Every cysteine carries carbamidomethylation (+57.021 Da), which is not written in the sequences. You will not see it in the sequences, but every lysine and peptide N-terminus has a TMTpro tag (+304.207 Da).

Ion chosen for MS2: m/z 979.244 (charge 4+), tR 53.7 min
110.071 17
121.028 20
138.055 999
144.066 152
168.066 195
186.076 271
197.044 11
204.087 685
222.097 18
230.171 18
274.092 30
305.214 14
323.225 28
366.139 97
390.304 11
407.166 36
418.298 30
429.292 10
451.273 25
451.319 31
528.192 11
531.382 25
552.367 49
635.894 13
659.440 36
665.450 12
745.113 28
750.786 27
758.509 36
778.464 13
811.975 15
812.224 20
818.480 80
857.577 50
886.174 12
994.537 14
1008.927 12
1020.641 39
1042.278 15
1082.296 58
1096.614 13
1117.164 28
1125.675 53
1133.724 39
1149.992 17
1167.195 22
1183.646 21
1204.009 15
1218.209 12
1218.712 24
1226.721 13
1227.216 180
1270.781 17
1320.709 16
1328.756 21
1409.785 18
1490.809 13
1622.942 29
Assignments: 451.319 = y1, 552.367 = y2, 665.450 = y3, 418.298 = b1, 531.382 = b2, 659.440 = b3, 758.509 = b4, 857.577 = b5, 1020.641 = b6, 1133.724 = b7, 1270.781 = b8, 635.894 = b8 2+, 390.304 = a1, 138.055 = HexNAc fragment, 144.066 = HexNAc fragment, 168.066 = HexNAc-2H2O, 186.076 = HexNAc-H2O, 204.087 = HexNAc, 366.139 = HexHexNAc, 528.192 = Hex2HexNAc, 750.786 = Y0 3+, 818.480 = Y1 3+, 886.174 = Y2 3+, 1125.675 = Y0 2+, 1227.216 = Y1 2+, 1328.756 = Y2 2+, 1409.785 = Y3 2+, 1490.809 = Y4 2+, 110.071 = immonium H, 305.214 = whole tag
Peptide: LLQVVYLHSNN(HexNAc5Hex4)ITK
Match confidence: probable
Modified residues: an N-glycan of composition HexNAc5Hex4 on N11; Backbone bonds with an ion: 11 of 13; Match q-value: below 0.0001; Protein: Biglycan (BGN, P21810); Residues: 301-314; Residues whose order the peaks leave open: S9-N11

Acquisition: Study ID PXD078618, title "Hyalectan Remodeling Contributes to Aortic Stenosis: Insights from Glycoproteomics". The origin of the sample is Homo sapiens. Peptides were generated by digestion with trypsin. MS2 spectra: HCD, acquired on Orbitrap Ascend.